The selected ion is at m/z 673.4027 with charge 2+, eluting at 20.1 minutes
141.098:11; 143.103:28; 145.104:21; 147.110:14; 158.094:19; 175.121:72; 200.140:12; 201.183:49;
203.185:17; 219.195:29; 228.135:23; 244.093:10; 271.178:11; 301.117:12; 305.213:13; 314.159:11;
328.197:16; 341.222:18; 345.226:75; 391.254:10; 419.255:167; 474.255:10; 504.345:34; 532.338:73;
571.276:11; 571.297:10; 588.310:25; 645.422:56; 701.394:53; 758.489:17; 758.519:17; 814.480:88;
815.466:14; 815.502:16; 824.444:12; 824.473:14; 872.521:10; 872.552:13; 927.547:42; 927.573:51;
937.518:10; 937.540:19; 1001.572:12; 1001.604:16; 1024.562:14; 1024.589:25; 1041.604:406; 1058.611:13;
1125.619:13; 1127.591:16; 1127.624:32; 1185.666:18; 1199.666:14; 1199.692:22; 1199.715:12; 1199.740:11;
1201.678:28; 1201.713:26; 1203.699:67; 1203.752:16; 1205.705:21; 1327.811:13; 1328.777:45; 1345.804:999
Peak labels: 175.121 [y1 +R], 345.226 [y3 +GI], 588.310 [y5 +NE], 701.394 [y6 +L], 814.480 [y7 +L], 927.573 [y8 +I], 419.255 [b1 +(+304.21)-N], 532.338 [b2 +I], 645.422 [b3 +L], 758.519 [b4 +L], 872.552 [b5 +N], 1001.604 [b6 +E], 1058.611 [b7 +G], 158.094 [y1-NH3], 271.178 [y2-NH3], 328.197 [y3-NH3], 571.276 [y5-NH3], 1041.604 [b7-NH3], 391.254 [a1], 504.345 [a2], 1345.804 [prec], 301.117 [internal NEG], 305.213 [cleaved tag]
Ranking:
* (+304.21)-NILLNEGIR (very strong, 99%)
Chemical formula: C52[13C]7H104N17[15N]O17 | Share of listed intensity explained: 73% | Cleavages seen: 8 of 8 | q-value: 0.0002 | Measured neutral mass: 1344.791 Da

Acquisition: The sample under study is from Arachis hypogaea. Sample conditions: run type: fraction series; material: shell; extract: high-pH reversed-phase peptide fraction; itraq channels: mixed treatment conditions. The enzyme used for digestion was trypsin. The mass spectrometer used for acquisition was TripleTOF 5600.